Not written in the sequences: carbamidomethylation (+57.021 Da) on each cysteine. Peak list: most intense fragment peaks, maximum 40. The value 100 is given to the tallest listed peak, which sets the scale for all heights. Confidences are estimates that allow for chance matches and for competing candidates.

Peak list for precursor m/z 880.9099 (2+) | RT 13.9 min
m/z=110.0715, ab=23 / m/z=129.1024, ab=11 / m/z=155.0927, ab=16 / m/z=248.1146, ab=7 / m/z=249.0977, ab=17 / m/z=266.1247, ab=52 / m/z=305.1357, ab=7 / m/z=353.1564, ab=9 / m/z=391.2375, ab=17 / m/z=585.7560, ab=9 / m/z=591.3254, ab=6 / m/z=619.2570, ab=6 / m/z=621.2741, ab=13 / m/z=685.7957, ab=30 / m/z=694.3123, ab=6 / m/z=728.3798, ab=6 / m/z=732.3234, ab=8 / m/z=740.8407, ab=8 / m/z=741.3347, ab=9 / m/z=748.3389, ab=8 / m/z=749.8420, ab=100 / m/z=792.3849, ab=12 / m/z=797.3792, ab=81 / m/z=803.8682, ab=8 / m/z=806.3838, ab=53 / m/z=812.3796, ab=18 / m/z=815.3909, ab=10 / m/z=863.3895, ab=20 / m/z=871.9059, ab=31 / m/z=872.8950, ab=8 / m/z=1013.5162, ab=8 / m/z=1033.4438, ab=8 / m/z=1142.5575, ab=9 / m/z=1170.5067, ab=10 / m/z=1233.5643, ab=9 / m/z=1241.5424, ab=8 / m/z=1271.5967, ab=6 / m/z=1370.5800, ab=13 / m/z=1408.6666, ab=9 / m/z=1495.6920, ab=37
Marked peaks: 110.0715 (immonium H); 248.1146 (b2-H2O); 249.0977 (b2-NH3); 266.1247 (b2); 353.1564 (b3); 391.2375 (y3); 585.7560 (b9++); 619.2570 (b5); 621.2741 (b10++); 685.7957 (b11++); 728.3798 (y6); 740.8407 (b12-H2O++); 741.3347 (b12-NH3++); 749.8420 (b12++); 797.3792 (b13-H2O++); 803.8682 (y13-NH3++); 806.3838 (b13++); 812.3796 (y13++); 871.9059 (prec-H2O++); 1013.5162 (y8); 1033.4438 (b8); 1142.5575 (y9); 1170.5067 (b9); 1241.5424 (b10); 1271.5967 (y10); 1370.5800 (b11); 1408.6666 (y11); 1495.6920 (y12)
Possible peptides:
#1 HQSHEEREHAEKLM | 99%
Modified residues: none
Calculated monoisotopic mass: 1759.8060 Da
Bond coverage: 12 of 13
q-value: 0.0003
From protein: Ferritin heavy chain (FTH1, P02794)
Position in protein: 58-71
Taxon: Homo sapiens
Precursor neutral mass: 1759.805 Da

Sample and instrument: The sample was taken from Homo sapiens. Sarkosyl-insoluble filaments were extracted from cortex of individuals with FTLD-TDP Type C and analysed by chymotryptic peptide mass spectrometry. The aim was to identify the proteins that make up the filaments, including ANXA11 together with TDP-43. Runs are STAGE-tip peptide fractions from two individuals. Sample details: material: prefrontal cortex, sarkosyl-insoluble filament extract; clinical group: FTLD-TDP type C; extract: sarkosyl-insoluble, chymotrypsin digest; fraction: 1. The proteins underwent chymotrypsin digestion. The peptide ions were fragmented by HCD; the mass spectrometer was Q Exactive Plus.